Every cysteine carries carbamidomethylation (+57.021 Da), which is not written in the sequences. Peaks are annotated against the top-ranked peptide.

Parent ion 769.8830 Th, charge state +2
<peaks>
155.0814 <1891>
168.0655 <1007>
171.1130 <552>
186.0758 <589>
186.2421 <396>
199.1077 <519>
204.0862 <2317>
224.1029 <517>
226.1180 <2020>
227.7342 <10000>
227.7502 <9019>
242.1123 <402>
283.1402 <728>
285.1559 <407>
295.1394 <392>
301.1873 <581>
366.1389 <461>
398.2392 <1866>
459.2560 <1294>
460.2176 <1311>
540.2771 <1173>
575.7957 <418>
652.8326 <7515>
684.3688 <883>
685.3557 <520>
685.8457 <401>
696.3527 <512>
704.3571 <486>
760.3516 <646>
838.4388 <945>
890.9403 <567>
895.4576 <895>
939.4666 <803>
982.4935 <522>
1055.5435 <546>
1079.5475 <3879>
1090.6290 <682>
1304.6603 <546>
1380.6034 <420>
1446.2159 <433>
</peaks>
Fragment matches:
459.2560	y4
684.3688	y6 +PQ
838.4388	y8 +PG
895.4576	y9 +G
982.4935	y10 +S
1079.5475	y11 +P
540.2771	y11²⁺
575.7957	y12²⁺ +A
1304.6603	y14 +PG
652.8326	y14²⁺
696.3527	y15²⁺ +S
460.2176	b5
224.1029	int(SPG-H2O)
226.1180	int(PGA)
242.1123	int(SPG)
283.1402	int(GPQ)
Ranking:
#1 FSPGAPSGPGPQPSQK (99%)
Molecular formula: C68H103N19O22
Mass error: -0.7 ppm
Matched intensity: 40%
Precursor neutral mass: 1537.751 Da
Residues the ladder does not order: P3-G4, P9-G10, P11-Q12, P13-K16

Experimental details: Digested with trypsin. Peptide fragmentation: HCD.